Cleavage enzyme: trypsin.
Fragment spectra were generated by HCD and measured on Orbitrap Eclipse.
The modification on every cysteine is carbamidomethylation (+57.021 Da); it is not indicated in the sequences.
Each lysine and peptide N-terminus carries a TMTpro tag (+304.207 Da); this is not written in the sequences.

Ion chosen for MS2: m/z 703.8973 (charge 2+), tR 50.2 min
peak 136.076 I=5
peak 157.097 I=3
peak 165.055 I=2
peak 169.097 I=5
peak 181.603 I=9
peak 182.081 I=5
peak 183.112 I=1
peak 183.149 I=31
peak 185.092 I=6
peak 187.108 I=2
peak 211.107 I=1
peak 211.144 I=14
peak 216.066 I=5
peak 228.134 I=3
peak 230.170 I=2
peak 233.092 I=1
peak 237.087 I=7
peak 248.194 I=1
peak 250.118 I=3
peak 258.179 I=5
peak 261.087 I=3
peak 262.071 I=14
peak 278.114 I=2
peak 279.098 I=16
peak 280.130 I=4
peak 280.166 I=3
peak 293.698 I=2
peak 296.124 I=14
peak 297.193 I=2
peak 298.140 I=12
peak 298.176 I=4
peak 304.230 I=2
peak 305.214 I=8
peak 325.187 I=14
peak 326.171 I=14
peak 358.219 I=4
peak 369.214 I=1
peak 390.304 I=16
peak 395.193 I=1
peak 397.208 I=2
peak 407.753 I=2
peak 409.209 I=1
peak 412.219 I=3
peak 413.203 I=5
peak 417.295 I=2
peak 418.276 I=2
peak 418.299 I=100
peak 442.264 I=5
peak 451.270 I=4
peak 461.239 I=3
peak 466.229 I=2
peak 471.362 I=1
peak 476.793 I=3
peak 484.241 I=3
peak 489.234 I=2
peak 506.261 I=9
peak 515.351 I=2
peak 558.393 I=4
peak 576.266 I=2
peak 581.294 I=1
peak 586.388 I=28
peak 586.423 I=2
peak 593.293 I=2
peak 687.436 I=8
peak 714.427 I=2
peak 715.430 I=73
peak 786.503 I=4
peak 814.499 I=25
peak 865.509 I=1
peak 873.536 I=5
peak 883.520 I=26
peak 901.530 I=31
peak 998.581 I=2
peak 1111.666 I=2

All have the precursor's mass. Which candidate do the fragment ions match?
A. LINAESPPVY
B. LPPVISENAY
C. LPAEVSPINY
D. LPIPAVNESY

C fits best. Matched b and y ions per candidate: 2 for A, 3 for B, 13 for C and 3 for D.

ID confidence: high, 99%
Annotation: {"182.081": "y(1)", "296.124": "y(2)", "409.209": "y(3)", "506.261": "y(4)", "593.293": "y(5)", "418.299": "b(1)", "515.351": "b(2)", "586.388": "b(3)", "715.430": "b(4)", "814.499": "b(5)", "901.530": "b(6)", "998.581": "b(7)", "1111.666": "b(8)", "278.114": "y(2)-H2O", "279.098": "y(2)-NH3", "489.234": "y(4)-NH3", "576.266": "y(5)-NH3", "883.520": "b(6)-H2O", "390.304": "a(1)", "558.393": "a(3)", "687.436": "a(4)", "786.503": "a(5)", "873.536": "a(6)", "157.097": "internal SP-CO", "169.097": "internal PA", "183.149": "internal PI-CO", "185.092": "internal SP", "187.108": "internal VS", "211.144": "internal PI", "228.134": "internal IN", "280.130": "internal PAE-H2O", "280.166": "internal SPI-H2O", "298.140": "internal PAE", "298.176": "internal SPI", "325.187": "internal PIN", "397.208": "internal PAEV", "412.219": "internal SPIN", "413.203": "internal EVSP", "484.241": "internal PAEVS", "581.294": "internal PAEVSP", "136.076": "Imm-Y", "305.214": "intact tag"}